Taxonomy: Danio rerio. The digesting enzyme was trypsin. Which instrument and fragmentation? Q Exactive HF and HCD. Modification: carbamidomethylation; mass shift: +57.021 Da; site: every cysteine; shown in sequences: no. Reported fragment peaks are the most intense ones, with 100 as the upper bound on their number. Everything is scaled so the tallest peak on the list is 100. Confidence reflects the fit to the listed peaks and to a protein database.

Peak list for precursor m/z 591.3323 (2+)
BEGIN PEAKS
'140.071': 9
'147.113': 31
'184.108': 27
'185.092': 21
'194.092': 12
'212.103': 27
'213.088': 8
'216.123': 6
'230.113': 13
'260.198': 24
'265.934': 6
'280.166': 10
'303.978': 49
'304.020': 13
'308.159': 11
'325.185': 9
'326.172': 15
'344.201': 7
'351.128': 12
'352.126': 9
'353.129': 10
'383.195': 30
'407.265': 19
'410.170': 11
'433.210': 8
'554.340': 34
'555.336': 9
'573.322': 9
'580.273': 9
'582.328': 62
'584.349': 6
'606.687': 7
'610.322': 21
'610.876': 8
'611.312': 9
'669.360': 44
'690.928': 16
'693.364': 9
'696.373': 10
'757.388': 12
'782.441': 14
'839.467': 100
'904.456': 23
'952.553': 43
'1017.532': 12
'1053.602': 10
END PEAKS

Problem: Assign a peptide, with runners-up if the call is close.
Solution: QTIGLDFFLK 99%

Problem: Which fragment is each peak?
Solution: 147.113: y1+ | 212.103: b2-H2O+ | 213.088: b2-NH3+ | 230.113: b2+ | 260.198: y2+ | 325.185: b3-H2O+ | 326.172: b3-NH3+ | 383.195: b4-NH3+ | 407.265: y3+ | 410.170: internal-DFF | 433.210: internal-GLDF | 554.340: y4+ | 582.328: p-H2O++ | 610.322: b6-H2O+ | 611.312: b6-NH3+ | 669.360: y5+ | 757.388: b7-H2O+ | 782.441: y6+ | 839.467: y7+ | 904.456: b8-H2O+ | 952.553: y8+ | 1017.532: b9-H2O+ | 1053.602: y9+

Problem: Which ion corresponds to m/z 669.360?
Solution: m/z 669.360 is y5+: the last 5 residues (DFFLK), charge 1+.

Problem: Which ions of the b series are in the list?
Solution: b2.

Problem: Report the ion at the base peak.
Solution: The peak at m/z 839.467 is y7+: the last 7 residues (GLDFFLK), charge 1+.